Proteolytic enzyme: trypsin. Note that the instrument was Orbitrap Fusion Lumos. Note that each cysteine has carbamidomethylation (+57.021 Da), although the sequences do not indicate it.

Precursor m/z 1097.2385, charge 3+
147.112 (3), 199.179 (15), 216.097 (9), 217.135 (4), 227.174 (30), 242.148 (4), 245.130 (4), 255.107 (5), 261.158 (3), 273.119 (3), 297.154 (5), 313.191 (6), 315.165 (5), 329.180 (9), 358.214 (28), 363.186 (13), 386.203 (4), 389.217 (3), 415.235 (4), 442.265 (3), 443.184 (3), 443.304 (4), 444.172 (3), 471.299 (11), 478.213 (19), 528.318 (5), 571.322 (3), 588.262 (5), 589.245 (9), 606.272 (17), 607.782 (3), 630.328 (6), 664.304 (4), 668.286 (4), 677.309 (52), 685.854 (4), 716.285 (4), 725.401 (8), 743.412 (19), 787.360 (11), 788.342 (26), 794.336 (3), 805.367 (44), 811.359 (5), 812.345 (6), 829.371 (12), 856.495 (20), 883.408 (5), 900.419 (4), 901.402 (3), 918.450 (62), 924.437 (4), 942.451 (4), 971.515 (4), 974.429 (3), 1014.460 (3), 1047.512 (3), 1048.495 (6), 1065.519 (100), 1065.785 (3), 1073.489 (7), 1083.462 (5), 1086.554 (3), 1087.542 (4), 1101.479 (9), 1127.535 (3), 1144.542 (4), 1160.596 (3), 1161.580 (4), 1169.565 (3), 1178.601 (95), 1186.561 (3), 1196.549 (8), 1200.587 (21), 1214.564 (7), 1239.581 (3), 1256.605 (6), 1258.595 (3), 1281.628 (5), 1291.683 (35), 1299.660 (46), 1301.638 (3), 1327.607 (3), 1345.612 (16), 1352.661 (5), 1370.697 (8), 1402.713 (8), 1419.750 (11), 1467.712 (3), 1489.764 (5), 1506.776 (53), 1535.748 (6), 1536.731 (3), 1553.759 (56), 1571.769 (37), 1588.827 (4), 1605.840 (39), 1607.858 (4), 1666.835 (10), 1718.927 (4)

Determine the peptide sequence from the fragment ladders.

The uncharged mass of the precursor at m/z 1097.2385 (3+) is 3288.694 Da.

y series, read from the C-terminus, starting from water plus a proton (19.018):
y1 147.112: +128.094 = K
y3 363.186: +216.074 = a gap, perhaps D + T, or E + S
y4 478.213: +115.027 = D
y5 606.272: +128.059 = Q
y6 677.309: +71.037 = A
y7 805.367: +128.058 = Q
y8 918.450: +113.083 = L/I
y9 1065.519: +147.069 = F
y10 1178.601: +113.082 = L/I
y11 1291.683: +113.082 = L/I
y12 1419.750: +128.067 = Q
y13 1506.776: +87.026 = S
y14 1605.840: +99.064 = V
y15 1718.927: +113.087 = L/I
The last y ion falls 1570.77 short of MH+, which corresponds to an open gap

Reading from the N-terminal end, the b series starts at a proton (1.007):
b2 227.174: +226.167 = tentatively L/I + L/I
b3 358.214: +131.040 = M
b4 471.299: +113.085 = L/I
b5 528.318: +57.019 = G
b7 743.412: +215.094 = a gap, perhaps N + T, or Q + S
b8 856.495: +113.083 = L/I
b9 971.515: +115.020 = D
b10 1086.554: +115.039 = D
b11 1200.587: +114.033 = N
b12 1299.660: +99.073 = V
b13 1370.697: +71.037 = A
b15 1571.769: +201.072 = a gap, perhaps N + S

From these steps alone: {226.167}MLG{215.094}LDDNVA{201.072}LVSQLLFLQAQD{216.074}K. Leu and Ile weigh the same, so both are written L.

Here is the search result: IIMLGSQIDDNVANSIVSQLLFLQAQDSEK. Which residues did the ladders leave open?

Gap 226.167 -> II (226.168)
Gap 215.094 -> SQ (215.091)
Gap 201.072 -> NS (201.075)
Gap 216.074 -> SE (216.075)
Its calculated mass is 3288.691 Da, and the precursor gives 3288.694.

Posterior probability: 99%
Assignments: 147.112 = y1, 363.186 = y3, 478.213 = y4, 606.272 = y5, 677.309 = y6, 805.367 = y7, 918.450 = y8, 1065.519 = y9, 1178.601 = y10, 1291.683 = y11, 1419.750 = y12, 1506.776 = y13, 1605.840 = y14, 1718.927 = y15, 227.174 = b2, 358.214 = b3, 471.299 = b4, 528.318 = b5, 743.412 = b7, 856.495 = b8, 971.515 = b9, 1086.554 = b10, 1200.587 = b11, 1299.660 = b12, 1370.697 = b13, 1571.769 = b15, 588.262 = y5-H2O, 589.245 = y5-NH3, 787.360 = y7-H2O, 788.342 = y7-NH3, 1047.512 = y9-H2O, 1048.495 = y9-NH3, 1160.596 = y10-H2O, 1161.580 = y10-NH3, 1402.713 = y12-NH3, 1489.764 = y13-NH3, 725.401 = b7-H2O, 1467.712 = b14-NH3, 1553.759 = b15-H2O, 1666.835 = b16-H2O, 199.179 = a2, 443.304 = a4, 216.097 = int. SQ, 217.135 = int. IM-CO, 242.148 = int. QI, 245.130 = int. IM, 255.107 = int. GSQ-H2O, 261.158 = int. LF, 273.119 = int. GSQ, 297.154 = int. NSI-H2O, 315.165 = int. NSI, 329.180 = int. SQI, 386.203 = int. LGSQ, 389.217 = int. FLQ, 415.235 = int. IMLG, 442.265 = int. SQLL, 443.184 = int. QAQD, 444.172 = int. DDNV